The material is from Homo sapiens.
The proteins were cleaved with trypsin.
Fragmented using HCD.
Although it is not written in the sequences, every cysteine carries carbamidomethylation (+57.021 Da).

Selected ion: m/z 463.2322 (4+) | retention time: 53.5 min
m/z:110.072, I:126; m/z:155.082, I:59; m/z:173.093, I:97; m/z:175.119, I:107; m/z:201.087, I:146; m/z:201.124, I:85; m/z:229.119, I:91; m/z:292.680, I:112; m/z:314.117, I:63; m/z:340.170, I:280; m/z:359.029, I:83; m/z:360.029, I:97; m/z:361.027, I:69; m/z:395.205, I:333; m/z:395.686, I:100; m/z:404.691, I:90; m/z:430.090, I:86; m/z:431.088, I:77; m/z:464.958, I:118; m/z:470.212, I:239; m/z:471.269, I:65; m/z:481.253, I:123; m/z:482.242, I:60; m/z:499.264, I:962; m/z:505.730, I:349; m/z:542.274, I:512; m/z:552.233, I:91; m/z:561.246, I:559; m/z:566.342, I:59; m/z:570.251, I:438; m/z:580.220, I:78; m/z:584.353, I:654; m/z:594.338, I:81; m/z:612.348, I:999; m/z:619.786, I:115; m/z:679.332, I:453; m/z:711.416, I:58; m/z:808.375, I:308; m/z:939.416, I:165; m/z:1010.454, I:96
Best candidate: ERVNIVEAMEHFGYR
ID confidence: almost certain
Competing matches: -
Modifications: none | Precursor error: +3.0 ppm | Matched intensity: 88%
Labelled peaks: 110.072 = immonium H; 173.093 = internal EA-CO; 175.119 = y1; 201.087 = internal EA; 201.124 = internal VE-CO; 229.119 = internal VE; 340.170 = y5^2; 395.205 = y3; 395.686 = y6-H2O^2; 404.691 = y6^2; 470.212 = y7^2; 471.269 = a4; 481.253 = b4-H2O; 499.264 = b4; 505.730 = y8^2; 542.274 = y4; 561.246 = y9-H2O^2; 570.251 = y9^2; 584.353 = a5; 594.338 = b5-H2O; 612.348 = b5; 619.786 = y10^2; 679.332 = y5; 711.416 = b6; 808.375 = y6; 939.416 = y7; 1010.454 = y8